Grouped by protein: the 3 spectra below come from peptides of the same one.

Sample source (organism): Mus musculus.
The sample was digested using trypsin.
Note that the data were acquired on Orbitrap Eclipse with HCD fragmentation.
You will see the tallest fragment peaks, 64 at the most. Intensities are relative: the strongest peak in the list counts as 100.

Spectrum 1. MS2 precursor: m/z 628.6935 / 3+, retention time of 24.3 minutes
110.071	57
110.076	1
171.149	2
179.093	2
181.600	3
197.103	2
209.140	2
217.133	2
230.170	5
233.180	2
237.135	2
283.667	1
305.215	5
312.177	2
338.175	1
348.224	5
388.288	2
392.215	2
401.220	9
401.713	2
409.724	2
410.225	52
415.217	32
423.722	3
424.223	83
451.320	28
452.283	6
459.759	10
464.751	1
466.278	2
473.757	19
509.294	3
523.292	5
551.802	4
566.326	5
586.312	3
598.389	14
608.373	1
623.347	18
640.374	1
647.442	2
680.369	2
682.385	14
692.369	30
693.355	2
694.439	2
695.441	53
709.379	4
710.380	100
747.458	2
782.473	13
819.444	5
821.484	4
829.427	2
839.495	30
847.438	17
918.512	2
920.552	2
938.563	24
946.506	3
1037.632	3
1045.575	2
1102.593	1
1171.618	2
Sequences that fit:
* [TMTpro]-FNGSHVVGSPFK[TMTpro], high
Ions assigned: y1 (451.320), y2 (598.389), y3 (695.441), y3^2+ (348.224), y4 (782.473), y5 (839.495), y6 (938.563), y7 (1037.632), b1 (452.283), b2 (566.326), b3 (623.347), b4 (710.380), b5 (847.438), b5^2+ (424.223), b6 (946.506), b6^2+ (473.757), b7 (1045.575), b7^2+ (523.292), b8 (1102.593), b8^2+ (551.802), y5-H2O (821.484), y6-H2O (920.552), b4-H2O (692.369), b4-NH3 (693.355), b5-H2O (829.427), b5-H2O^2+ (415.217), b6-H2O^2+ (464.751), b9-H2O (1171.618), b9-H2O^2+ (586.312), a4 (682.385), a5 (819.444), a6 (918.512), internal HV-CO (209.140), internal HV (237.135), immonium H (110.071), tag ion (305.215)

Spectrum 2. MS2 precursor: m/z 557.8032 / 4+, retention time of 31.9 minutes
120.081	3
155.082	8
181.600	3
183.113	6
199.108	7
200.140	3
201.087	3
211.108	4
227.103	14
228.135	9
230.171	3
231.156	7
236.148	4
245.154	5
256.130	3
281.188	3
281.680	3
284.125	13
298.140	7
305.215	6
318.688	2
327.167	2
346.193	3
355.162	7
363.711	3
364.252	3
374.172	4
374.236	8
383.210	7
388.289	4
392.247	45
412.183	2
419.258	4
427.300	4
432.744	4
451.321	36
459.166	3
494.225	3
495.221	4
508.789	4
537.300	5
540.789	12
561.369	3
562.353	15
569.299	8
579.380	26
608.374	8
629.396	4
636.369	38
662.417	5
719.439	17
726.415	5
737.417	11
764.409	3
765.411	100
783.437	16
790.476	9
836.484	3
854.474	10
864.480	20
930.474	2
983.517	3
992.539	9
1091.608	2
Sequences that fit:
* [TMTpro]-SPFEVQVGPEAGM[Oxidation]QK[TMTpro], high
Ions assigned: y1 (451.321), y2 (579.380), y3 (726.415), y3^2+ (363.711), y4 (783.437), y5 (854.474), y6 (983.517), y7^2+ (540.789), y8^2+ (569.299), b1 (392.247), b3 (636.369), b4 (765.411), b5 (864.480), b6 (992.539), b7 (1091.608), y2-H2O (561.369), y2-NH3 (562.353), y2-NH3^2+ (281.680), y3-CH4SO (662.417), y4-CH4SO (719.439), y5-CH4SO (790.476), y7-CH4SO^2+ (508.789), y8-CH4SO^2+ (537.300), a1 (364.252), a3 (608.374), a4 (737.417), a5 (836.484), internal GP (155.082), internal PE-CO (199.108), internal VQ-CO (200.140), internal EA (201.087), internal PE (227.103), internal VQ (228.135), internal GPE (284.125), internal PEA (298.140), internal GPEA (355.162), internal PFE (374.172), immonium F (120.081), tag ion (305.215)

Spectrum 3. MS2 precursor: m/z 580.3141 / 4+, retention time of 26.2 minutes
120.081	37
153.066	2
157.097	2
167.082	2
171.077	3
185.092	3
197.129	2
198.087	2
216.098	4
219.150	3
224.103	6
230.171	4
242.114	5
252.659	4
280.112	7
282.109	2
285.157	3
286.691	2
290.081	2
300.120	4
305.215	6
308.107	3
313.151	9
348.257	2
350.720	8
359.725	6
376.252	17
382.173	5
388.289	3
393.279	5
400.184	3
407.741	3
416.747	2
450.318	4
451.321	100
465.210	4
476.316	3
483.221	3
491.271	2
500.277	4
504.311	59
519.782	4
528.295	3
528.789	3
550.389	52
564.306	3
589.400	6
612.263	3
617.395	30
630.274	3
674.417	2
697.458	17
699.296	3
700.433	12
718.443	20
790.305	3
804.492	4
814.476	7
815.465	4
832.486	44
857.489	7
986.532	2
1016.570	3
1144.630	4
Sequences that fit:
* [TMTpro]-AQITNPSGASTEC[Carbamidomethyl]FVK[TMTpro], high
Ions assigned: y1 (451.321), y2 (550.389), y3 (697.458), y4 (857.489), y5 (986.532), b1 (376.252), b2 (504.311), b3 (617.395), b4 (718.443), b5 (832.486), b7 (1016.570), b9 (1144.630), b4-H2O (700.433), b5-H2O (814.476), b5-NH3 (815.465), a1 (348.257), a2 (476.316), a3 (589.400), a5 (804.492), internal PS-CO (157.097), internal PS-H2O (167.082), internal PS (185.092), internal TN-H2O (198.087), internal TN (216.098), internal PSG-H2O (224.103), internal PSG (242.114), internal C[Carbamidomethyl]F-CO (280.112), internal EC[Carbamidomethyl] (290.081), internal C[Carbamidomethyl]F (308.107), internal TNP (313.151), internal TNPS (400.184), immonium F (120.081), tag ion (305.215)

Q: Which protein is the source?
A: Filamin-B (Flnb, Q80X90).